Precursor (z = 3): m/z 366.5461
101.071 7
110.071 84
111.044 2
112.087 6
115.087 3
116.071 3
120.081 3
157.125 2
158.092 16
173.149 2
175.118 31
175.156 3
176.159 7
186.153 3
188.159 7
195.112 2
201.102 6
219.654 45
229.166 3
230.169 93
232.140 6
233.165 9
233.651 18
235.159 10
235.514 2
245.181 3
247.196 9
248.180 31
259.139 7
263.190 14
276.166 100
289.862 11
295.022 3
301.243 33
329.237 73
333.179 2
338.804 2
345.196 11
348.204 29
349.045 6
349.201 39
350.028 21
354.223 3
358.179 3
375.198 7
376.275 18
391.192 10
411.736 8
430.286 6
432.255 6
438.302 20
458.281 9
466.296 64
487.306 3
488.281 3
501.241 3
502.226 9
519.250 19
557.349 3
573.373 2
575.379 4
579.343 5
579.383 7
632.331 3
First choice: [TMT6plex]-VHLQDTR - secure, 99%
Chemical formula: C44[13C]4H81N14[15N]O14
Calculated monoisotopic mass: 1096.6192 Da
Precursor mass error: -2.5 ppm
Share of listed intensity explained: 62%
Bonds covered: 6 of 6
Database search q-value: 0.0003
Protein match: Integrator complex subunit 11 (Ints11, Q9CWS4)
Protein positions: 515-521
Measured neutral mass: 1096.616 Da
Residues whose order the peaks leave open: none
Peak identities:
101.071: Q immonium
110.071: H immonium
112.087: R-NH3 immonium
158.092: y1-NH3
175.118: y1
230.169: cleaved tag
233.651: b2++
259.139: y2-NH3
276.166: y2
301.243: a1
329.237: b1
354.223: b4++
391.192: y3
411.736: b5++
438.302: a2
466.296: b2
501.241: y4-H2O
502.226: y4-NH3
519.250: y4
579.383: b3
632.331: y5

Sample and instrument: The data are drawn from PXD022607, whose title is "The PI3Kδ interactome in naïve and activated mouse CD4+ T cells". The sample material stems from Mus musculus. Recorded for this sample: material: CD4+ T cell blasts; extract: streptavidin affinity purification; mixed: p110δ-AviTag vs control pull-down, unstimulated vs TCR-stimulated. Protease for the digest: trypsin. Instrument: Q Exactive Plus; fragmentation: HCD.